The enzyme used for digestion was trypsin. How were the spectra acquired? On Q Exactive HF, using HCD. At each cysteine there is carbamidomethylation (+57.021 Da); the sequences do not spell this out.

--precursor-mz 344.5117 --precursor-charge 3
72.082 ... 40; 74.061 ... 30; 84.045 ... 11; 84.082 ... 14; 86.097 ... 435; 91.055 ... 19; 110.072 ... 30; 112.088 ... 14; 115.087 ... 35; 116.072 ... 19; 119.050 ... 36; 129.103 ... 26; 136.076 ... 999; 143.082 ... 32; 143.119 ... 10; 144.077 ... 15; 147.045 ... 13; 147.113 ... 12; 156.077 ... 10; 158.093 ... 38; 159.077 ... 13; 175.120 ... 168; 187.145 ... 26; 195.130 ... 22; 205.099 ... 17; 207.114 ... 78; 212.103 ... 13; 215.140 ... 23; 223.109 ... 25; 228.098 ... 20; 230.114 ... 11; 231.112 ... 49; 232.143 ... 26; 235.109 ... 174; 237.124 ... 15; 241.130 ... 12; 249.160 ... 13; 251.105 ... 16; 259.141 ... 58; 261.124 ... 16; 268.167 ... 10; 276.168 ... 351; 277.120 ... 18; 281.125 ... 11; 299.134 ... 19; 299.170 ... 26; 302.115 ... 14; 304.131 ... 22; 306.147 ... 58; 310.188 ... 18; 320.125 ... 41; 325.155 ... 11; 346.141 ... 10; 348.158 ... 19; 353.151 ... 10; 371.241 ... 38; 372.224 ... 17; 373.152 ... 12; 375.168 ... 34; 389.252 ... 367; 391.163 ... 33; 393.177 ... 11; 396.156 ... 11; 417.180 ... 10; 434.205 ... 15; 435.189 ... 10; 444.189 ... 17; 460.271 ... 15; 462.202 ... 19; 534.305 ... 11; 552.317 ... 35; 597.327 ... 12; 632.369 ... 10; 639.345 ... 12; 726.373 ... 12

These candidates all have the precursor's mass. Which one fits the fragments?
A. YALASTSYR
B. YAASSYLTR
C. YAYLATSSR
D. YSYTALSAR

B. The matched b and y ions number 2 for A, 9 for B, 2 for C and 2 for D.

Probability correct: 99%
Fragment matches:
m/z 74.061: imm(T)
m/z 86.097: imm(L/I)
m/z 112.088: imm(R-NH3)
m/z 115.087: int(AA-CO)
m/z 136.076: imm(Y)
m/z 143.082: int(AA)
m/z 158.093: y1-NH3
m/z 159.077: int(AS)
m/z 175.120: y1
m/z 187.145: int(LT-CO)
m/z 195.130: y3(2+)
m/z 207.114: a2
m/z 212.103: int(AAS-H2O)
m/z 215.140: int(LT)
m/z 223.109: int(SY-CO)
m/z 230.114: int(AAS)
m/z 235.109: b2
m/z 251.105: int(SY)
m/z 259.141: y2-NH3
m/z 276.168: y2
m/z 306.147: b3
m/z 371.241: y3-H2O
m/z 372.224: y3-NH3
m/z 375.168: b4-H2O
m/z 389.252: y3
m/z 393.177: b4
m/z 462.202: b5-H2O
m/z 534.305: y4-H2O
m/z 552.317: y4
m/z 639.345: y5